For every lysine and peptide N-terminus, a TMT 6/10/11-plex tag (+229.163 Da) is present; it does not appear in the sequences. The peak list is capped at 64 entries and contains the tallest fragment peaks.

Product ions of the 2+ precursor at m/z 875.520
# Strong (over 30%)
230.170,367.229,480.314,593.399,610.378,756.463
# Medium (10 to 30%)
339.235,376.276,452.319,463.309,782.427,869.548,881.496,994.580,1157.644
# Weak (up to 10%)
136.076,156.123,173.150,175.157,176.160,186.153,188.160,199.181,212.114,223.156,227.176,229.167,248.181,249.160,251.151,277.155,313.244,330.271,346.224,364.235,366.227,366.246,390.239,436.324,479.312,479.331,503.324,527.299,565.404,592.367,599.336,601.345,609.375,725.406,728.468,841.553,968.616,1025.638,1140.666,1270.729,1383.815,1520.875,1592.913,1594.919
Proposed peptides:
1. HIIYIVGDFSK	0.99
Mods: only the fixed ones; Matched intensity: 91%; Bond coverage: 10 of 10; Species: Drosophila melanogaster; Neutral mass: 1749.025 Da; Order taken from the database: none
Identified fragments: 376.28 -> y1 | 463.31 -> y2 | 610.38 -> y3 | 725.41 -> y4 | 782.43 -> y5 | 881.50 -> y6 | 994.58 -> y7 | 1157.64 -> y8 | 1270.73 -> y9 | 1383.82 -> y10 | 367.23 -> b1 | 480.31 -> b2 | 593.40 -> b3 | 756.46 -> b4 | 869.55 -> b5 | 968.62 -> b6 | 1025.64 -> b7 | 1140.67 -> b8 | 592.37 -> y3-H2O | 339.24 -> a1 | 452.32 -> a2 | 565.40 -> a3 | 728.47 -> a4 | 841.55 -> a5 | 199.18 -> int(II-CO) | 227.18 -> int(II) | 249.16 -> int(IY-CO) | 277.16 -> int(IY) | 390.24 -> int(IIY) | 503.32 -> int(IIYI) | 136.08 -> Imm-Y | 230.17 -> intact tag

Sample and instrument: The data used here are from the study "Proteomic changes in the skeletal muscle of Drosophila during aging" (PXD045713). The biological material was derived from Drosophila melanogaster. Recorded for this sample: run type: fraction series; strain: w1118; material: thorax (skeletal muscle), male; mixed conditions: age 1 week and 8 weeks; fraction: 13. Digested with trypsin. Acquisition details: instrument Orbitrap Fusion, fragmentation HCD.